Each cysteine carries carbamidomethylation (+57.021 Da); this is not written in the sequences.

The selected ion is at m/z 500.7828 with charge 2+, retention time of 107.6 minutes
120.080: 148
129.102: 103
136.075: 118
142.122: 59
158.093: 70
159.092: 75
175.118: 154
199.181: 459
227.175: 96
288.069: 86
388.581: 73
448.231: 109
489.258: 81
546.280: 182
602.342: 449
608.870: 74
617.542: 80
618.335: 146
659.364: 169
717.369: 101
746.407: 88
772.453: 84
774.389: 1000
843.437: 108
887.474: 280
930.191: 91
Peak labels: y1-NH3 at 158.093, imm W at 159.092, y1 at 175.118, a2 at 199.181, b2 at 227.175, y3 at 489.258, y4 at 602.342, y5 at 717.369, y6 at 774.389, y7 at 887.474
Assignment: LLGDLWQR (0.99)
Modified residues: none | Calculated mass: 999.5502 Da | Explained intensity: 62% | Taxon: Homo sapiens | Measured neutral mass: 999.551 Da | Residues whose order the peaks leave open: W6-Q7

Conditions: Biological source: Homo sapiens. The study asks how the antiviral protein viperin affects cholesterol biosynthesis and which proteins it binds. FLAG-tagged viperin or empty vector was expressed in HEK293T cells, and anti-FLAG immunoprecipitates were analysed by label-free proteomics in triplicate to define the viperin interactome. Recorded for this sample: strain: HEK293T; material: cells; genotype: 3x-FLAG empty vector; treatment: anti-FLAG pull-down; extract: anti-FLAG immunoprecipitation. Protease for the digest: trypsin. Measured on Orbitrap Fusion (HCD).